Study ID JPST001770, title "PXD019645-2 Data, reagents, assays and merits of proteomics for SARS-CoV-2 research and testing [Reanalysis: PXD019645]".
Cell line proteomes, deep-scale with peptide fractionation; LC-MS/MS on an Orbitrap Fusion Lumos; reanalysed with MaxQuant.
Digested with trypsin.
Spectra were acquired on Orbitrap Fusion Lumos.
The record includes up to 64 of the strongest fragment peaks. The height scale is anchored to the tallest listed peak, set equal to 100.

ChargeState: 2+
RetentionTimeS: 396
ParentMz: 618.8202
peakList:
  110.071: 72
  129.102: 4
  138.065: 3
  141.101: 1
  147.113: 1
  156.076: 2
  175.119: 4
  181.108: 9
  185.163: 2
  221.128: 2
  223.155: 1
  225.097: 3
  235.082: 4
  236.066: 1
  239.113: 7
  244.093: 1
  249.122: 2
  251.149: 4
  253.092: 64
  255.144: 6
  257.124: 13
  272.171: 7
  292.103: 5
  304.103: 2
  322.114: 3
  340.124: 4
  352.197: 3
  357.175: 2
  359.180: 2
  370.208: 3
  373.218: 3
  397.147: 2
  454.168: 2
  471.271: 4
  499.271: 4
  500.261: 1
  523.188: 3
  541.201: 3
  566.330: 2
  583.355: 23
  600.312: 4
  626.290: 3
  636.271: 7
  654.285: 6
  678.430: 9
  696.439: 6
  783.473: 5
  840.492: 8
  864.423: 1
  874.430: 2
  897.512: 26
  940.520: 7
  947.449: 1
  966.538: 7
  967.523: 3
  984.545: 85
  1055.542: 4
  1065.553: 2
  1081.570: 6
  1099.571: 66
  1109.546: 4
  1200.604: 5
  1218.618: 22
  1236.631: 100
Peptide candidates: {"HDSGGSLPLTPR": "confident, 99%"}
Mods: none | Monoisotopic mass: 1235.6258 Da | Precursor mass error: -0.0 ppm | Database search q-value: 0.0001 | Order taken from the database: P8-L9
Assignments:
* 110.071 = imm(H)
* 175.119 = y1
* 225.097 = a2
* 235.082 = b2-18
* 253.092 = b2
* 255.144 = y2-17
* 272.171 = y2
* 322.114 = b3-18
* 340.124 = b3
* 373.218 = y3
* 397.147 = b4
* 454.168 = b5
* 523.188 = b6-18
* 541.201 = b6
* 566.330 = y5-17
* 583.355 = y5
* 626.290 = a7
* 636.271 = b7-18
* 654.285 = b7
* 678.430 = y6-18
* 696.439 = y6
* 783.473 = y7
* 840.492 = y8
* 864.423 = b9
* 897.512 = y9
* 947.449 = b10-18
* 966.538 = y10-18
* 967.523 = y10-17
* 984.545 = y10
* 1081.570 = y11-18
* 1099.571 = y11
* 1236.631 = prec